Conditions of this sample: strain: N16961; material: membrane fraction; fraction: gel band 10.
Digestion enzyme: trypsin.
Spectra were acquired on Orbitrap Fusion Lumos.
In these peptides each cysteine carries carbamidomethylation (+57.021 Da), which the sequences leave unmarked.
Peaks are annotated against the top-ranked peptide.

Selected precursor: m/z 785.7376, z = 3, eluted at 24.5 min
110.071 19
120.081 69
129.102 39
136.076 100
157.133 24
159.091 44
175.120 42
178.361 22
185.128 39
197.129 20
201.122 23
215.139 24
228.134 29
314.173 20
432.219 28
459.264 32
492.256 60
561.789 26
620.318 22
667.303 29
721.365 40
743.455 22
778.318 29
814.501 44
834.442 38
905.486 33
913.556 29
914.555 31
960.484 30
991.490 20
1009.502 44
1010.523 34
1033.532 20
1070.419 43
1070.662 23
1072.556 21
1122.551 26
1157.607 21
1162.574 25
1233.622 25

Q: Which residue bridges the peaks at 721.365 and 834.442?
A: Gap 113.077: leucine or isoleucine (L/I), residue mass 113.084.

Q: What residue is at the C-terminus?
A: Residue: arginine (R).

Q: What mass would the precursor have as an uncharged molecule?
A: Using (m/z − 1.00728) × 3, the mass is 2354.191 Da.

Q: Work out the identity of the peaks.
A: 175.120 (y1) | 492.256 (y4) | 620.318 (y5) | 721.365 (y6) | 834.442 (y7) | 905.486 (y8) | 1033.532 (y9) | 1162.574 (y10) | 1233.622 (y11) | 667.303 (b6) | 1009.502 (b9) | 561.789 (b10(2+)) | 432.219 (b8-H2O(2+)) | 991.490 (b9-H2O) | 157.133 (int(LA-CO)) | 185.128 (int(LA)) | 197.129 (int(LT-H2O)) | 215.139 (int(LT)) | 314.173 (int(ELA)) | 110.071 (immonium H) | 136.076 (immonium Y)

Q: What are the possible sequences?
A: {"HSELAELTQLAEQALTQPYGR": "very strong, 99%"}

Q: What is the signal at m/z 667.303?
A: The peak at m/z 667.303 belongs to b6, i.e. the first 6 residues (HSELAE), charge 1+.